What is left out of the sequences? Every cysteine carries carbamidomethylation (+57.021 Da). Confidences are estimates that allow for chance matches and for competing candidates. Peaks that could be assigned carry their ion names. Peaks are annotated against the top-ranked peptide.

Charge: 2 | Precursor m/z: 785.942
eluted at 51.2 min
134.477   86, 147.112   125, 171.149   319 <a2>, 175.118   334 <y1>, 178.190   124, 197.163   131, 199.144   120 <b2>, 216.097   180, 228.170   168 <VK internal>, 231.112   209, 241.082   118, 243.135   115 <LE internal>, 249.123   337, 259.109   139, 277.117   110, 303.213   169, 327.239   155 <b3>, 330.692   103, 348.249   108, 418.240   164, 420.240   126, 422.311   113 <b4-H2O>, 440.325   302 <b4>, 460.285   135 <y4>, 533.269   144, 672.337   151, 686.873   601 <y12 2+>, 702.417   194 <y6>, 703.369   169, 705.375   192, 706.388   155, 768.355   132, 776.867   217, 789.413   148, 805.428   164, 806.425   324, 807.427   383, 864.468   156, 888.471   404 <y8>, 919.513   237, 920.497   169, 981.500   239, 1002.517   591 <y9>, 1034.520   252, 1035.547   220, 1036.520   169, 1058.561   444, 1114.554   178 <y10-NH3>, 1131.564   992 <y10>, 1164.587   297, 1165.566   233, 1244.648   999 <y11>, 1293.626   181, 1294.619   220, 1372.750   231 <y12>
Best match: VVKLENGEIETIAR
Chance of being right: 99%
Could also be: n/a
Molecular formula: C68H119N19O23
Calculated mass: 1569.8726 Da
Bonds covered: 8 of 13
Protein: Adipocyte plasma membrane-associated protein (APMAP, Q9HDC9)
Species: Homo sapiens
Precursor neutral mass: 1569.869 Da
Order not fixed by the main ion series: G7-E8, I9-E10, T11-A13

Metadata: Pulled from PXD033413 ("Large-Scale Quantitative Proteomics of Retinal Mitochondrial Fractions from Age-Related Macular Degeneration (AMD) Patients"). Taxonomy: Homo sapiens. Experimental condition: material: retinal pigment epithelium, organelle-enriched fraction; clinical group: early AMD (Minnesota Grading System stage 2). Peptides were generated by digestion with trypsin. Acquisition instrument: Orbitrap Fusion Lumos.